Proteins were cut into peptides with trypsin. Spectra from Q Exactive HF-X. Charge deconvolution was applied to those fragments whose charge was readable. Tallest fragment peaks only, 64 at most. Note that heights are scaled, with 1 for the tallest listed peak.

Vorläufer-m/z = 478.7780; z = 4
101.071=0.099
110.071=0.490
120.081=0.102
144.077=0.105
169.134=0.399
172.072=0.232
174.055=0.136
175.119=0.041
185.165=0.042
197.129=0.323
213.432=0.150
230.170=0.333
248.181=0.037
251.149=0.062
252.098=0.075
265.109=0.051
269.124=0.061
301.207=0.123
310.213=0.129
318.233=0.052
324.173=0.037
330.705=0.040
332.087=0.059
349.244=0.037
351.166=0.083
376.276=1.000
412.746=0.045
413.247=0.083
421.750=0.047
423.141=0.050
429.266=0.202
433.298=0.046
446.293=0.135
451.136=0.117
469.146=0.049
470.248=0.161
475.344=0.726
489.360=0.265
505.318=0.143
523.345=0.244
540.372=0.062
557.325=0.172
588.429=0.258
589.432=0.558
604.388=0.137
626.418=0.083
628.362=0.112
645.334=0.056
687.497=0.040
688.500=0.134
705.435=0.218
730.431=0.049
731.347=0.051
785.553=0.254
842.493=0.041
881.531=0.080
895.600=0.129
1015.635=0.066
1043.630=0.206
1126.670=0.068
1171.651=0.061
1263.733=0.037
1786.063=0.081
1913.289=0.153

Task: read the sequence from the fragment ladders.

The precursor at m/z 478.7780 with charge 4+ has a neutral mass of 1911.083 Da.

Reading from the C-terminal end, the y series starts at water plus a proton (19.018):
y1 376.276: +357.258 = K(+229.16)
y2 505.318: +129.042 = E
y3 604.388: +99.070 = V
y4 705.435: +101.047 = T
y5 842.493: +137.058 = H
y? 1171.651: +329.158 = a gap of unknown composition
Step from the final y ion to the whole peptide (MH+): 740.44 = a gap of unknown composition

b series (read from the N-terminus; start 1.007, a proton):
b1 301.207: +300.200 = A with the terminal +229.16
b2 429.266: +128.059 = Q
b3 557.325: +128.059 = Q
b4 628.362: +71.037 = A

Joining the ladders at b 628.362 and y 1171.651: 113.08 = L/I

So far the sequence reads [+229.1629]-AQQAL[gap 329.158]HTVEK[+229.1629], with masses in place of the unread parts. Read L as L or I.

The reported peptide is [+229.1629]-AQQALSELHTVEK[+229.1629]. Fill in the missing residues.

SEL accounts for the 329.158 gap (calc. 329.159).
Its calculated mass is 1911.083 Da, and the precursor gives 1911.083.

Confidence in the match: 99%
Assigned peaks: 101.07 (immonium Q) | 110.07 (immonium H) | 230.17 (whole tag) | 301.21 (b1) | 376.28 (y1) | 412.75 (y5-H2O++) | 421.75 (y5++) | 429.27 (b2) | 505.32 (y2) | 557.33 (b3) | 604.39 (y3) | 628.36 (b4) | 705.44 (y4) | 842.49 (y5) | 1171.65 (y8)